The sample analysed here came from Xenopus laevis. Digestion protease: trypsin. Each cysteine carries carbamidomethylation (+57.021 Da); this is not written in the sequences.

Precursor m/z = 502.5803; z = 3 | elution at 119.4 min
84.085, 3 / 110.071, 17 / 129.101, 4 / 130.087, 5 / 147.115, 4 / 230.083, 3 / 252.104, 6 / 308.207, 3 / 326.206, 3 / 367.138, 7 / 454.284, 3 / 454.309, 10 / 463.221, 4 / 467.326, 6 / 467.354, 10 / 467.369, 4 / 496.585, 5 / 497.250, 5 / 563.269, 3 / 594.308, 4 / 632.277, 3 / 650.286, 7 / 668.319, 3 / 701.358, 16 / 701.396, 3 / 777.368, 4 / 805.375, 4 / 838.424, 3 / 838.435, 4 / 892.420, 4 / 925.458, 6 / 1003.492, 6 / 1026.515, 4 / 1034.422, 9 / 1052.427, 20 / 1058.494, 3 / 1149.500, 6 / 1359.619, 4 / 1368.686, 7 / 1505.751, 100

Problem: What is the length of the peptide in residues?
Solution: A total of 13 residues.

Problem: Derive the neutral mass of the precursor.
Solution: Using (m/z − 1.00728) × 3, the mass is 1504.719 Da.

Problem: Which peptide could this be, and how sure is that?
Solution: HNDITSHSCPPIK
Match confidence: 0.99
Other possibilities: n/a

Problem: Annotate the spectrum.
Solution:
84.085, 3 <?> / 110.071, 17 <H immonium> / 129.101, 4 <y1-H2O> / 130.087, 5 <y1-NH3> / 147.115, 4 <y1> / 230.083, 3 <internal ND> / 252.104, 6 <b2> / 308.207, 3 <?> / 326.206, 3 <?> / 367.138, 7 <b3> / 454.284, 3 <?> / 454.309, 10 <y4> / 463.221, 4 <y8^2> / 467.326, 6 <?> / 467.354, 10 <?> / 467.369, 4 <?> / 496.585, 5 <p-H2O^3> / 497.250, 5 <?> / 563.269, 3 <b5-H2O> / 594.308, 4 <?> / 632.277, 3 <?> / 650.286, 7 <b6-H2O> / 668.319, 3 <b6> / 701.358, 16 <y6> / 701.396, 3 <?> / 777.368, 4 <a7> / 805.375, 4 <b7> / 838.424, 3 <y7> / 838.435, 4 <?> / 892.420, 4 <b8> / 925.458, 6 <y8> / 1003.492, 6 <?> / 1026.515, 4 <y9> / 1034.422, 9 <b9-H2O> / 1052.427, 20 <b9> / 1058.494, 3 <?> / 1149.500, 6 <b10> / 1359.619, 4 <b12> / 1368.686, 7 <y12> / 1505.751, 100 <?>

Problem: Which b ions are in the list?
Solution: b2, b3, b6, b7, b8, b9, b10 and b12.